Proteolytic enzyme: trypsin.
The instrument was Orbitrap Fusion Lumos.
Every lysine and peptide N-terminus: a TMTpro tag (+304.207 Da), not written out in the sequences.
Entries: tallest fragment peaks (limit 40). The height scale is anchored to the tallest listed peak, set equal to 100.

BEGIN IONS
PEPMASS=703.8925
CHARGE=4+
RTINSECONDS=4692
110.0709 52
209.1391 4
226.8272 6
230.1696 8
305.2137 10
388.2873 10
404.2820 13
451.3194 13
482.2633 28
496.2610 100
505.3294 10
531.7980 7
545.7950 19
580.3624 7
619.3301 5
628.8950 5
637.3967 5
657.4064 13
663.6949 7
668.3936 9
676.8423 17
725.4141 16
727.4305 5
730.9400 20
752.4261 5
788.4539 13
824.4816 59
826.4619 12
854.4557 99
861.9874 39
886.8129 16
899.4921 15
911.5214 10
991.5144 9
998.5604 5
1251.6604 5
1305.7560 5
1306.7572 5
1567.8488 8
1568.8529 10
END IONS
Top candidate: VTYGEHVFDFGKPFEK
Chance of being right: 99%
Lower-ranked matches: -
Molecular formula: C115[13C]21H201N23[15N]6O34; Theoretical neutral mass: 2811.5417 Da; Mass error: -0.3 ppm; Bond coverage: 15 of 15
Marked peaks:
- 496.2610: b6++
- 854.4557: b5+
- 824.4816: y4+
- 110.0709: imm H
- 861.9874: y9++
- 730.9400: y7++
- 545.7950: b7++
- 676.8423: b9++
- 725.4141: b4+
- 788.4539: y8++
- 657.4064: y6++
- 451.3194: y1+
- 404.2820: b1+
- 826.4619: a5+
- 305.2137: whole tag
- 911.5214: y10++
- 505.3294: b2+
- 668.3936: b3+
- 991.5144: b6+
- 580.3624: y2+
- 663.6949: b12+++
- 727.4305: y3+
- 628.8950: y5++
- 752.4261: int DFGK
- 637.3967: int FGK
- 619.3301: b8++